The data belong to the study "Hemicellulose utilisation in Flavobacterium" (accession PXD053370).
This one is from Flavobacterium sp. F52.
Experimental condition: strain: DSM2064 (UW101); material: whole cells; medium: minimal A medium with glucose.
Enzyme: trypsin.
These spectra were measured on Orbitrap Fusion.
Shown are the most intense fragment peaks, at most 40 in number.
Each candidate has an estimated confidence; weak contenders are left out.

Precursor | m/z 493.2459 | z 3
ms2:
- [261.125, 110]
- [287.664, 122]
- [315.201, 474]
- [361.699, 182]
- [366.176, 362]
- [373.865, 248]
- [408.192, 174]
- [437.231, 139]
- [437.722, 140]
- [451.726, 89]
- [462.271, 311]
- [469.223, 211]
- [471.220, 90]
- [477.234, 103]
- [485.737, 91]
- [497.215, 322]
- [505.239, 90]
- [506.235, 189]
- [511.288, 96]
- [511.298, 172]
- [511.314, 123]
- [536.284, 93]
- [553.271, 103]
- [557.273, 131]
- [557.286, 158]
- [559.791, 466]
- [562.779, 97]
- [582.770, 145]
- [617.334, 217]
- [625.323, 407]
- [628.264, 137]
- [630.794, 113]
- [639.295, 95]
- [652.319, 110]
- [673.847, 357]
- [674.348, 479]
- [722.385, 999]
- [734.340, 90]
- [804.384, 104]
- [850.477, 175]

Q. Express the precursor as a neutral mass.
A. 1476.716 Da, obtained as 3 × (m/z − 1.00728).

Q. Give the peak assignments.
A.
ion	m/z
y3 +PAK	315.20
y4 +F	462.27
y6 +PY	722.39
y6++	361.70
y7 +K	850.48
y9++ +HM	559.79
y11++ +DI	673.85
b4	497.22
b10++	630.79
a4	469.22
PY internal	261.13
DIH internal	366.18
PYF internal	408.19
PYFP internal	505.24
KPYF internal	536.28
y11++ isotope	674.35

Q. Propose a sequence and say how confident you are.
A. MDIHMKPYFPAK [confident, 99%]

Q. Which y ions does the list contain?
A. y3, y4, y6, y7, y9 and y11.